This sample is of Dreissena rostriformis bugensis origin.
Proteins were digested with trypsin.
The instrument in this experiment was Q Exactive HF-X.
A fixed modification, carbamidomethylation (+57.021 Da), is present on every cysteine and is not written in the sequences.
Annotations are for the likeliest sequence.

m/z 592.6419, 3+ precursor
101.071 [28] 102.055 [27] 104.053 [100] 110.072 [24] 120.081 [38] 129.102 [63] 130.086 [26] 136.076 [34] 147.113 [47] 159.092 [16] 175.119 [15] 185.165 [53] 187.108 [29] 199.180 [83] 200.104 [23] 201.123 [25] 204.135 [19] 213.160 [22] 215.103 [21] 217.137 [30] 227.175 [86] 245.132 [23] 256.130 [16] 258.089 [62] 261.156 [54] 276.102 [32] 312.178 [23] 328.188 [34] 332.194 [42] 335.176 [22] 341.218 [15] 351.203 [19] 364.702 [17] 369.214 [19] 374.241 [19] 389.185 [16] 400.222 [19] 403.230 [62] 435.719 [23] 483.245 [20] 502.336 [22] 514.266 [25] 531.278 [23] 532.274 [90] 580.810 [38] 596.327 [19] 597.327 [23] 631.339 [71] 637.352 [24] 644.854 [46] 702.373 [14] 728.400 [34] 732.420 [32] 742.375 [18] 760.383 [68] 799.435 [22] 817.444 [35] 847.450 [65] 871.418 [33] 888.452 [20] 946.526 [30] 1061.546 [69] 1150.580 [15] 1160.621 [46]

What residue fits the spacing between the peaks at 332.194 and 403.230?
The residue matching the gap of 71.036 is alanine (A), residue mass 71.037.

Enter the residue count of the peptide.
The peptide is 18 residues long.

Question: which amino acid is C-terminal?
Lysine, written K.

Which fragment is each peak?
y1 = 147.113 | y2 = 204.135 | y3 = 261.156 | y4 = 332.194 | y5 = 403.230 | y6 = 532.274 | y7 = 631.339 | y8 = 760.383 | y9 = 888.452 | b4 = 369.214 | b8 = 817.444 | y1-H2O = 129.102 | y1-NH3 = 130.086 | y2-NH3 = 187.108 | y6-H2O = 514.266 | y8-H2O = 742.375 | y9-NH3 = 871.418 | y9-H2O++ = 435.719 | b4-H2O = 351.203 | b7-H2O = 728.400 | b8-H2O = 799.435 | a4 = 341.218 | int. AAG = 200.104 | int. PGT = 256.130 | imm Q = 101.071 | imm E = 102.055 | imm Y = 136.076

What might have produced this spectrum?
LPGTIYTAAQEVEAAGGK (confident)

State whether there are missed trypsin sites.
No site was missed.

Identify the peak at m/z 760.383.
The peak at m/z 760.383 is y8: the last 8 residues (EVEAAGGK), charge 1+.

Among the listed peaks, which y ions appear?
y1, y2, y3, y4, y5, y6, y7, y8 and y9.

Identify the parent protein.
Hydroxysteroid dehydrogenase-like protein 2 (DPMN_081157, A0A9D3Y5V6, Dreissena polymorpha), residues 50 to 67.